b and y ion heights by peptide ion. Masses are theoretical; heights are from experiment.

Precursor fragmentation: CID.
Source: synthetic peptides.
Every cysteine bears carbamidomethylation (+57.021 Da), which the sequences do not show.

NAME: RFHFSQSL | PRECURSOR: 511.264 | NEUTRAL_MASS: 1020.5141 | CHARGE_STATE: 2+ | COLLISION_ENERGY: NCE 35
ProductMz	Relative	assignment
445.7170	100	b7(2+)
402.2010	46	b6(2+)
588.3041	37	b4
441.2357	33	b3
803.3947	23	b6
675.3362	15	b5
219.1339	12	y2
347.1925	12	y3
581.2930	10	y5
434.2245	9	y4
304.1768	8	b2
718.3519	5	y6
338.1717	4	b5(2+)
294.6557	2	b4(2+)
433.2138	2	y7(2+)
890.4268	2	b7

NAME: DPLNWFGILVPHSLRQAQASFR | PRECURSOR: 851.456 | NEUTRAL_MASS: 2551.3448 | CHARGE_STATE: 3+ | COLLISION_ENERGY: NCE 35
ProductMz	Relative	assignment
964.0367	100	y17(2+)
890.5024	90	y16(2+)
1057.0763	61	y18(2+)
699.3735	55	y12(2+)
805.4497	44	y14(2+)
1114.0978	42	y19(2+)
748.9077	30	y13(2+)
626.2933	13	b5
773.3617	12	b6
861.9918	12	y15(2+)
807.4108	8	y7
943.4672	7	b8
440.2140	6	b4
1155.6198	6	b10
1170.6398	6	y20(2+)
1116.0896	5	b20(2+)
326.1711	3	b3
830.3832	3	b7
582.3176	2	y10(2+)

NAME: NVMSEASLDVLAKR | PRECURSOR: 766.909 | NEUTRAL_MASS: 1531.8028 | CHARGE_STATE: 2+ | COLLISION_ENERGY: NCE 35
ProductMz	Relative	assignment
660.3530	100	y12(2+)
901.5466	54	y8
972.5837	52	y9
1188.6583	51	y11
586.4035	44	y5
701.4304	37	y6
1319.6987	33	y12
1101.6262	24	y10
814.5145	23	y7
594.8328	22	y11(2+)
487.3351	17	y4
947.4139	13	b9
709.8872	12	y13(2+)
374.2510	11	y3
345.1591	9	b3
632.2708	8	b6
303.2139	5	y2
719.3029	5	b7
551.3168	3	y10(2+)
561.2337	3	b5
1046.4823	3	b10
1159.5664	3	b11
1230.6035	3	b12
432.1911	2	b4
486.7955	2	y9(2+)
832.3869	2	b8
1358.6985	2	b13

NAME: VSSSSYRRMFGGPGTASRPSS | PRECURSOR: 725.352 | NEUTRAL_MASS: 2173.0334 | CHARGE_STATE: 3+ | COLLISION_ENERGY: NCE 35
ProductMz	Relative	assignment
629.8035	100	b11(2+)
942.9603	40	b18(2+)
705.3526	38	y7
706.8406	32	b13(2+)
864.9097	25	b17(2+)
821.3937	23	b16(2+)
973.4697	23	y11
658.3142	20	b12(2+)
704.3435	18	y14(2+)
859.4268	17	y9
604.3049	13	y6
762.3741	13	y8
916.4483	12	y10
533.2678	10	y5
290.1347	8	y3
462.2383	8	b8(2+)
430.2170	7	y9(2+)
785.8752	7	b15(2+)
994.4738	7	y19(2+)
1120.5382	7	y12
601.2928	5	b10(2+)
735.3513	5	b14(2+)
767.3682	5	b7
448.2038	3	b5
527.7585	3	b9(2+)
611.2672	3	b6
626.2930	3	y13(2+)
907.4418	3	y17(2+)
923.4694	3	b8
950.9578	3	y18(2+)
991.4867	3	b19(2+)
1251.5786	3	y13
446.2358	2	y4
560.7727	2	y12(2+)
782.3940	2	y15(2+)
1037.9897	2	y20(2+)

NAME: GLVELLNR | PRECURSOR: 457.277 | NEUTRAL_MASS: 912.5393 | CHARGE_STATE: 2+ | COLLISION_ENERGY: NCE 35
ProductMz	Relative	assignment
372.2242	100	y6(2+)
644.3726	92	y5
402.2459	78	y3
289.1619	58	y2
512.3079	50	b5
515.3300	50	y4
625.3920	44	b6
743.4410	42	y6
399.2238	33	b4
270.1812	31	b3
171.1128	16	b2
175.1190	6	y1
739.4349	6	b7

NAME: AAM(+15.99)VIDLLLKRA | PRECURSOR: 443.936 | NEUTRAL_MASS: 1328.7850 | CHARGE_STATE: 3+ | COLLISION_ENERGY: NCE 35
ProductMz	Relative	assignment
594.3627	100	y10(2+)
520.8450	65	y9(2+)
471.3108	43	y8(2+)
357.2552	28	y6(2+)
414.7687	15	y7(2+)
629.8812	13	y11(2+)
290.1169	9	b3
600.4191	9	y5
143.0815	5	b2
487.3351	5	y4
389.1853	4	b4
617.2963	4	b6
374.2510	2	y3
502.2694	2	b5
542.8254	2	b10(2+)
713.5032	2	y6
246.1561	1	y2
300.7132	1	y5(2+)
730.3804	1	b7

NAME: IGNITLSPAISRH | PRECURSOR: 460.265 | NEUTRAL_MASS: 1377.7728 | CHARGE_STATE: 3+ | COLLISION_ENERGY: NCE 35
ProductMz	Relative	assignment
491.2774	100	y9(2+)
633.3517	57	y12(2+)
604.8409	50	y11(2+)
440.7536	38	y8(2+)
547.8195	33	y10(2+)
340.6956	32	y6(2+)
384.2116	24	y7(2+)
398.2398	20	b4
285.1557	13	b3
399.2099	12	y3
583.3311	12	y5
680.3839	12	y6
171.1128	7	b2
512.2939	7	y4
612.3715	7	b6
767.4158	5	y7
499.2875	4	b5
200.1086	3	y3(2+)
699.4036	3	b7
156.0768	2	y1
256.6506	2	y4(2+)
312.1779	2	y2
867.4935	2	b9
880.4999	1	y8

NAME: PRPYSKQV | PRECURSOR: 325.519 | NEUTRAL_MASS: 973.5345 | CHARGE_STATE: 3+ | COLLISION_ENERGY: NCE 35
ProductMz	Relative	assignment
246.1448	100	y2
361.1976	98	y6(2+)
254.1611	62	b2
439.2481	29	y7(2+)
429.2350	27	b7(2+)
461.2718	18	y4
365.2057	16	b6(2+)
118.0863	7	y1
257.6423	7	b4(2+)
301.1583	7	b5(2+)
231.1396	4	y4(2+)
374.2398	4	y3
514.2772	4	b4
127.5842	2	b2(2+)
312.6712	2	y5(2+)

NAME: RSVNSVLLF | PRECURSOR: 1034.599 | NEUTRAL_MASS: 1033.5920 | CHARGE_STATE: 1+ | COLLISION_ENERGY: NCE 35
ProductMz	Relative	assignment
869.5203	100	b8
756.4363	30	b7
544.2838	10	b5
643.3522	9	b6
457.2518	8	b4
343.2088	3	b3

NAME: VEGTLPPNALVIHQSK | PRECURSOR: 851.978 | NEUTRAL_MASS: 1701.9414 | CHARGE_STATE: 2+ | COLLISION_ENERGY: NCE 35
ProductMz	Relative	assignment
1203.6844	100	y11
602.3458	35	y11(2+)
1204.6936	27	b12
737.9225	14	y14(2+)
1106.6317	7	y10
500.2715	6	b5
612.3464	5	y5
824.4988	5	y7
499.2623	4	y4
658.8879	4	y12(2+)
711.4148	4	y6
286.1397	3	b3
1316.7686	3	y12
553.8195	2	y10(2+)
802.4437	2	y15(2+)
808.4199	2	b8
992.5411	2	b10
1091.6095	2	b11
1341.7526	2	b13
387.1874	1	b4
778.9252	1	b15(2+)
895.5359	1	y8
1009.5789	1	y9
1469.8110	1	b14

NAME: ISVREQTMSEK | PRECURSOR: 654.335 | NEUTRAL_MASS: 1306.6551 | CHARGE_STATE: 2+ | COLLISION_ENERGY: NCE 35
ProductMz	Relative	assignment
1161.5569	100	b10
945.4822	74	b8
1032.5143	45	b9
363.1874	34	y3
597.7928	34	y10(2+)
814.4418	32	b7
713.3940	26	b6
554.2768	21	y9(2+)
595.2756	21	y5
585.3355	19	b5
494.2279	17	y4
852.3768	15	y7
456.2929	11	b4
473.2448	11	b8(2+)
581.2820	11	b10(2+)
723.3342	9	y6
276.1554	8	y2
516.7607	8	b9(2+)
1008.4778	6	y8
407.7245	4	b7(2+)
426.6920	4	y7(2+)
504.7426	4	y8(2+)
1107.5463	4	y9